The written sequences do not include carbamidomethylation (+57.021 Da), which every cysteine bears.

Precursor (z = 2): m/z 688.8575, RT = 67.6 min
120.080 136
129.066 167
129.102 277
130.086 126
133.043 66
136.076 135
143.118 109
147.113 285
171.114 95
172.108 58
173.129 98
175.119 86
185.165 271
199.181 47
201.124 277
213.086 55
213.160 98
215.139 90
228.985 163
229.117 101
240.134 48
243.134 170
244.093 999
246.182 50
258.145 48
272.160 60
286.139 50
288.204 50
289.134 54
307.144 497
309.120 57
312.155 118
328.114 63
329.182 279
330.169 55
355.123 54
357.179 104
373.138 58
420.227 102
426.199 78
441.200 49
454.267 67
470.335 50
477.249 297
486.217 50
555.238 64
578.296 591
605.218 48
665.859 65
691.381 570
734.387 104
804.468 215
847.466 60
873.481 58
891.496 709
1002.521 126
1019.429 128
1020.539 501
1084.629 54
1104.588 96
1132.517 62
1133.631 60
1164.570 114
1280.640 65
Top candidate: AGDLESIITGLCK, 99%
PTMs: only the fixed ones | Calculated mass: 1375.7017 Da | Error: -0.9 ppm | Bonds covered: 11 of 12 | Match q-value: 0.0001 | Neutral mass: 1375.700 Da | Stretches of unproven order: A1-G2
Ion assignments: y1 = 147.113; y2 = 307.144; y3 = 420.227; y4 = 477.249; y5 = 578.296; y6 = 691.381; y7 = 804.468; y8 = 891.496; y9 = 1020.539; y10 = 1133.631; b2 = 129.066; b3 = 244.093; b4 = 357.179; b5 = 486.217; y1-H2O = 129.102; y1-NH3 = 130.086; y2-H2O = 289.134; y8-H2O = 873.481; y9-H2O = 1002.521; b6-H2O = 555.238; a4 = 329.182; GL-CO internal = 143.118; GL internal = 171.114; SI-CO internal = 173.129; SI internal = 201.124; IT internal = 215.139; DL internal = 229.117; LE internal = 243.134; ITG internal = 272.160; GDL internal = 286.139; imm. C(cam) = 133.043

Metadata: The sample: organism: Metallosphaera javensis; material: whole cells; treatment: none (host monoculture). Digestion enzyme: trypsin. Mass spectrometer: Orbitrap Exploris 480. Fragmentation method: HCD.